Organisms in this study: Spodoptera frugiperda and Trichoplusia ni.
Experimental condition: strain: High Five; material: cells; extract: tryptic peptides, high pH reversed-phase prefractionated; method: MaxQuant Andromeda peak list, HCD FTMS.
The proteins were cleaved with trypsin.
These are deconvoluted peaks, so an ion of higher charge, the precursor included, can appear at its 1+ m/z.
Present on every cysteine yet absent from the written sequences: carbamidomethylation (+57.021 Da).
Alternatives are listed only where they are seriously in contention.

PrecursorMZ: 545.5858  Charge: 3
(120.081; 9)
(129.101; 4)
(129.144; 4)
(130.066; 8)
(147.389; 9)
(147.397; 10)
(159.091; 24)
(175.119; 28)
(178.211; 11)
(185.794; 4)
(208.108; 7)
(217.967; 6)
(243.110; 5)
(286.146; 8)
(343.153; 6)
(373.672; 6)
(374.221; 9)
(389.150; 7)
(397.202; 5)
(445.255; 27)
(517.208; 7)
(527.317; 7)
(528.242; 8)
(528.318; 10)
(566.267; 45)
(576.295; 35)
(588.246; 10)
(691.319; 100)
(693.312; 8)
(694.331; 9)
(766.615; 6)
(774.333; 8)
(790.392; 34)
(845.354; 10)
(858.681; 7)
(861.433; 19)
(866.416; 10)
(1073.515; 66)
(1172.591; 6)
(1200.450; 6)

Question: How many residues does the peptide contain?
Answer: Its length is 14 residues.

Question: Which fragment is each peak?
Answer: y1 175.119, y3 374.221, y4 445.255, y5 576.295, y6 691.319, y7 790.392, y8 861.433, b3 389.150, b4 517.208, b5 588.246, b6 774.333, b7 845.354, imm(W) 159.091

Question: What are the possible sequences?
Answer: CDLQAWAVDMAQAR - 99%

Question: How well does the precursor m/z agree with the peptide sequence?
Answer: The theoretical value, m/z 545.5853, yields a relative error of +0.9 ppm.

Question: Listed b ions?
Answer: b3, b4, b5, b6 and b7.